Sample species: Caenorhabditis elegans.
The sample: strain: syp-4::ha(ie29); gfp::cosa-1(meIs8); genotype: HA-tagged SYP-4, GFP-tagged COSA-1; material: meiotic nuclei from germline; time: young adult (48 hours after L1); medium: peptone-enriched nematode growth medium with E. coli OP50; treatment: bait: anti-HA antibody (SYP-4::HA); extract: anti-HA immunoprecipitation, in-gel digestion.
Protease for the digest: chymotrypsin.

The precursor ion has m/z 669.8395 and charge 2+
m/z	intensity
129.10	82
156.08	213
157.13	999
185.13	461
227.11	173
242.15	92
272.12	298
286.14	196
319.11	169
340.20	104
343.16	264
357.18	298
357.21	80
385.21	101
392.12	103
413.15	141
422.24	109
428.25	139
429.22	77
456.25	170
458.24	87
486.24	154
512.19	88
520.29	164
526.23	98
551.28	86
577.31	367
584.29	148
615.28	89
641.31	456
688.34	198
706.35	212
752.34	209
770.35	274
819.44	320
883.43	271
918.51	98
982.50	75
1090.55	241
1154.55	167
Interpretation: AIGDVIEGPM(ox)LAH - 0.99
PTMs: oxidation on M10; Chemical formula: C58H95N15O19S; Calculated mass: 1337.6649 Da; Precursor mass error: -0.4 ppm; Backbone bonds with an ion: 10 of 12; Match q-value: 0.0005; From protein: Dihydrolipoyl dehydrogenase, mitochondrial (dld-1, O17953); Residues whose order the peaks leave open: A1-I2, P9-M10
Annotated peaks: 156.08 is y1; 157.13 is a2; 185.13 is b2; 227.11 is y2; 242.15 is b3; 272.12 is int(GDV); 286.14 is int(IGD); 340.20 is y3; 357.18 is b4; 385.21 is int(IGDV); 428.25 is a5; 429.22 is int(PM(ox)LA); 456.25 is b5; 520.29 is y5-CH4SO; 577.31 is y6-CH4SO; 584.29 is y5; 641.31 is y6; 706.35 is y7-CH4SO; 752.34 is y7-H2O; 770.35 is y7; 819.44 is y8-CH4SO; 883.43 is y8; 918.51 is y9-CH4SO; 982.50 is y9; 1090.55 is y11-CH4SO; 1154.55 is y11